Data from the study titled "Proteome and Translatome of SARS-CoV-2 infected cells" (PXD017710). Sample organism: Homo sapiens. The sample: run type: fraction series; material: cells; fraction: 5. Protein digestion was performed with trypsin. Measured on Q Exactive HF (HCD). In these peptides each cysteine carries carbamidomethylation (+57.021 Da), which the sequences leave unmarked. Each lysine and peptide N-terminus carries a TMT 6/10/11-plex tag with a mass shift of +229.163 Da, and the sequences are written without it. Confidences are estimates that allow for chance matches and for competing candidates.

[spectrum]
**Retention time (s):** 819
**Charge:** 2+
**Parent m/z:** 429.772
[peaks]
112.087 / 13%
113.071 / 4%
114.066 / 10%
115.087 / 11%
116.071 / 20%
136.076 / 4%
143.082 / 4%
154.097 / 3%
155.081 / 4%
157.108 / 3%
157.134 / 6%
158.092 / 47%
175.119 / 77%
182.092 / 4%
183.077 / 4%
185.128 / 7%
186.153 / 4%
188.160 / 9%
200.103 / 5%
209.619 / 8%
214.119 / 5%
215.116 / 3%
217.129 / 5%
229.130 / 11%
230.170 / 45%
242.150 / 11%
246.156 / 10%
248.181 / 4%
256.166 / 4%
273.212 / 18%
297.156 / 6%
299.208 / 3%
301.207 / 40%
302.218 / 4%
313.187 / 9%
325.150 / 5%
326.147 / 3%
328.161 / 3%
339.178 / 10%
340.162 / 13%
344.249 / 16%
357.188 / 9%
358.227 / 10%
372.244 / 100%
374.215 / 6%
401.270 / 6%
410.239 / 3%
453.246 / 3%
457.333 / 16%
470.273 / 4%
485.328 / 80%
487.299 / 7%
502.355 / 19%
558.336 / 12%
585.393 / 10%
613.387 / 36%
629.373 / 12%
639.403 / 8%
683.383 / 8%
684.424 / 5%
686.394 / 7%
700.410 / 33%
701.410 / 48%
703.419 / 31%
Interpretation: AAAAVAR
Estimated confidence: leaning, 70%
Assigned peaks: 175.119 is y1 +R; 246.156 is y2 +A; 487.299 is y5 +AAV; 558.336 is y6 +A; 301.207 is b1 +A; 372.244 is b2 +A; 613.387 is b5 +AAV; 684.424 is b6 +A; 157.108 is y1-H2O; 158.092 is y1-NH3; 229.130 is y2-NH3; 470.273 is y5-NH3; 273.212 is a1; 344.249 is a2; 585.393 is a5; 115.087 is AA-CO internal; 143.082 is AA internal; 214.119 is AAA internal; 242.150 is AAV internal; 313.187 is AAAV internal; 112.087 is R-NH3 immonium; 230.170 is cleaved tag